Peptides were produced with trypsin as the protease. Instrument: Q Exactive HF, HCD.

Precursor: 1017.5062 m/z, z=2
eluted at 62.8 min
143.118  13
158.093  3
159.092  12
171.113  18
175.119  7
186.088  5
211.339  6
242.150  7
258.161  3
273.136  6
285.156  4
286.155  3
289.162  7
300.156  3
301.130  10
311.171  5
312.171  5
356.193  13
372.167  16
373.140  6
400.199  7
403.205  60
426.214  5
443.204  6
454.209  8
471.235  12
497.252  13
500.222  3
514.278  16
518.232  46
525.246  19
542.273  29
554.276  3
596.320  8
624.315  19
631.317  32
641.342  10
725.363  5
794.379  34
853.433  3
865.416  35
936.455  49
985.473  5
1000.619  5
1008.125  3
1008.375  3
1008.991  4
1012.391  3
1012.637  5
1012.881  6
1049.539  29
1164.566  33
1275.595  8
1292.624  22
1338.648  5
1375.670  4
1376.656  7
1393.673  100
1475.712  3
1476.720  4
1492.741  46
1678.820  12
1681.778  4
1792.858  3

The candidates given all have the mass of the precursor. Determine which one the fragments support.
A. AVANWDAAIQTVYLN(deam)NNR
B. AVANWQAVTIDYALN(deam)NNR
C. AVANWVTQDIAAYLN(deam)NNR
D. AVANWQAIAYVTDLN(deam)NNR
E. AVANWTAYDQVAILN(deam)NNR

C, which is AVANWVTQDIAAYLN(deam)NNR. How many b and y ions does each candidate match? 13 for A, 13 for B, 21 for C, 12 for D and 12 for E.

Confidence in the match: 0.98
Assignments: y1 = 175.119; y2 = 289.162; y3 = 403.205; y4 = 518.232; y5 = 631.317; y6 = 794.379; y7 = 865.416; y8 = 936.455; y9 = 1049.539; y10 = 1164.566; y11 = 1292.624; y12 = 1393.673; y13 = 1492.741; y14 = 1678.820; y15 = 1792.858; b2 = 171.113; b3 = 242.150; b4 = 356.193; b5 = 542.273; b6 = 641.342; b9 = 985.473; y1-NH3 = 158.093; y4-H2O = 500.222; y11-NH3 = 1275.595; y12-H2O = 1375.670; y12-NH3 = 1376.656; y13-NH3 = 1475.712; b5-NH3 = 525.246; b6-NH3 = 624.315; b7-NH3 = 725.363; a2 = 143.118; a5 = 514.278; p-NH3++ = 1008.991; AN internal = 186.088; WV-CO internal = 258.161; NW-CO internal = 273.136; VAN internal = 285.156; WV internal = 286.155; DIA internal = 300.156; NW internal = 301.130; ANW internal = 372.167; NWV internal = 400.199; VANW internal = 471.235; imm. W = 159.092; y13-NH3 isotope = 1476.720